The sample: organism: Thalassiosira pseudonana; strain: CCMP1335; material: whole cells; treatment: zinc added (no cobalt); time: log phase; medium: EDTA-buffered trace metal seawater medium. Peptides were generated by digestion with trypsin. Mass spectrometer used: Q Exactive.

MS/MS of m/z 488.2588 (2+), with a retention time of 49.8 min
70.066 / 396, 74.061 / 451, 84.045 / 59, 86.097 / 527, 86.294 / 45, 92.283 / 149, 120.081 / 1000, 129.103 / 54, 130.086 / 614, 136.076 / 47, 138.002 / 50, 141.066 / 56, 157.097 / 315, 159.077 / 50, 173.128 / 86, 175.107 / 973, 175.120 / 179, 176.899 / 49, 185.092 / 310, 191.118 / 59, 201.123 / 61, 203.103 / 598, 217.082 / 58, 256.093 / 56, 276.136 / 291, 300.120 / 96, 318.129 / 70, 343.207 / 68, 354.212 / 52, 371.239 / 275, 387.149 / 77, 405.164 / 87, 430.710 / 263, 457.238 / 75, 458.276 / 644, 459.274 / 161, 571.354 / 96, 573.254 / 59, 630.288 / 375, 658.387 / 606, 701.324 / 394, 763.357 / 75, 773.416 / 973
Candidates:
- TTDSISPVR, 0.99
Modified residues: none; Formula: C40H70N12O16; Calculated monoisotopic mass: 974.5033 Da; Intensity explained: 60%; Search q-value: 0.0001; Protein: Acetyl-coa carboxylase (ACC, B5YMF5); Protein positions: 1701-1709; Observed mass: 974.503 Da
Ion assignments: 70.066 imm P | 74.061 a_1 | 86.097 imm L/I | 173.128 int. SI-CO | 175.107 a_2 | 175.120 y_1 | 185.092 b_2-H2O | 201.123 int. SI | 203.103 b_2 | 217.082 int. TD | 300.120 b_3-H2O | 318.129 b_3 | 354.212 y_3-NH3 | 371.239 y_3 | 387.149 b_4-H2O | 405.164 b_4 | 458.276 y_4 | 571.354 y_5 | 658.387 y_6 | 773.416 y_7